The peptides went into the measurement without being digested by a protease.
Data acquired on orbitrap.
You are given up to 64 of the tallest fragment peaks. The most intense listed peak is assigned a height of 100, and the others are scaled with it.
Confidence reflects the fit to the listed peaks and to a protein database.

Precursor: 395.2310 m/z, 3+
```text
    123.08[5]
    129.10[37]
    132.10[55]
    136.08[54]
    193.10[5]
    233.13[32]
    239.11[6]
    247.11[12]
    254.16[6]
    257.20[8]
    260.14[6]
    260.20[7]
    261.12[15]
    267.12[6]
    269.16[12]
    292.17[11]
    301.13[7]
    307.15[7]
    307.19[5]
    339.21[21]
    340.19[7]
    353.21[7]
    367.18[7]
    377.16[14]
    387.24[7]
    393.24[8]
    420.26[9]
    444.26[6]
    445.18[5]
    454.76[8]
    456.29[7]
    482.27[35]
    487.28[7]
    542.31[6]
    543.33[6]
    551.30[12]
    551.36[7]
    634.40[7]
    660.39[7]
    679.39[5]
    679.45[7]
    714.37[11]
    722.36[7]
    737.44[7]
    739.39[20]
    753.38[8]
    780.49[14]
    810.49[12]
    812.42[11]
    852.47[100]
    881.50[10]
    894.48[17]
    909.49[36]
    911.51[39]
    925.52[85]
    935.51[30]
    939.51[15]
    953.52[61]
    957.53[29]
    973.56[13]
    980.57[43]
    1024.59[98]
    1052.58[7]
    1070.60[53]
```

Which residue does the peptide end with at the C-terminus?
Leucine or isoleucine, i.e. L/I.

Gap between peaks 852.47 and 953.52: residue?
The step is 101.05; threonine (T) has residue mass 101.05 and matches it.

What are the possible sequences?
#1 IPRDVRDTVL (high, 99%)

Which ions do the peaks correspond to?
852.47 -> b7; 1024.59 -> a9; 925.52 -> a8; 953.52 -> b8; 132.10 -> y1; 1070.60 -> y9; 482.27 -> b4; 233.13 -> b4-NH3²⁺; 935.51 -> b8-H2O; 739.39 -> internal PRDVRD; 1052.58 -> b9; 737.44 -> b6

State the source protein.
Zinc finger CCCH domain-containing protein 18 (ZC3H18, Q86VM9), residues 355 to 364.